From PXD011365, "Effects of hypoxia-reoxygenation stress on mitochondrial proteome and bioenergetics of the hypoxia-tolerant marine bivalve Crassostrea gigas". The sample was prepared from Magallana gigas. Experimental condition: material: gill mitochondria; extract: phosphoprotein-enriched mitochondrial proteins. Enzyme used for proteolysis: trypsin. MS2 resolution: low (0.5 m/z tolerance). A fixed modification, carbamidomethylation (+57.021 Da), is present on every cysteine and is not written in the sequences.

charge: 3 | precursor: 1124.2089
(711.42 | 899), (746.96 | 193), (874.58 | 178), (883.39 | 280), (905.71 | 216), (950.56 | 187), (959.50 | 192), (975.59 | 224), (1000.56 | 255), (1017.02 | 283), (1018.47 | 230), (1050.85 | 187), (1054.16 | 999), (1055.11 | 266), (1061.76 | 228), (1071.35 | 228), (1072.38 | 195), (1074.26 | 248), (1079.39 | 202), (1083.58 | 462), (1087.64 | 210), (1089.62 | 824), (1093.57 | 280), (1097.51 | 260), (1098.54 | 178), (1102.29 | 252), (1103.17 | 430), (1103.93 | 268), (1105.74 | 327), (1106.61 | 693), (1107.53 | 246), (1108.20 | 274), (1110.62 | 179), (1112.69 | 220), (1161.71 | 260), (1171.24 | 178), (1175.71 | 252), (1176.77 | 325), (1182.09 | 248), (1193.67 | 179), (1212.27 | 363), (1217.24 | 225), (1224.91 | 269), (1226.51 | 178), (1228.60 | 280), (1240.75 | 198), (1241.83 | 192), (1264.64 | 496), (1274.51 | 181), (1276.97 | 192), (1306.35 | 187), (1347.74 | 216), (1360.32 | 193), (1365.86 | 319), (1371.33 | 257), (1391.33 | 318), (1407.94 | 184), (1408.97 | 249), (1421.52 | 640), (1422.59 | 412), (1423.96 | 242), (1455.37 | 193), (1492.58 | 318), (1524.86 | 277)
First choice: YTIIVSATASDAAPLQYLAPYSGCAMGEFFR, 0.90
PTMs: only the fixed ones | Molecular formula: C153H228N36O46S2 | Precursor error: -0.0 ppm | Intensity explained: 37% | Bonds covered: 10 of 30 | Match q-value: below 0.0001 | Observed mass: 3369.605 Da | Residues the ladder does not order: Y1-V5, A7-A9, S10-A12, P14-Y17, P20-Y21, G23-R31
Interpreted peaks:
| m/z | ion |
|---|---|
| 1074.26 | y9 |
| 1421.52 | y12 |
| 711.42 | y12^2 |
| 1492.58 | y13 |
| 746.96 | y13^2 |
| 1054.16 | y18^2 |
| 1089.62 | y19^2 |
| 1226.51 | y22^2 |
| 1347.74 | y25^2 |
| 1391.33 | y26^2 |
| 1193.67 | b12 |
| 1264.64 | b13 |
| 883.39 | b17^2 |
| 975.59 | b19^2 |
| 1105.74 | b21^2 |
| 874.58 | b17-H2O^2 |
| 1422.59 | y12 iso1 |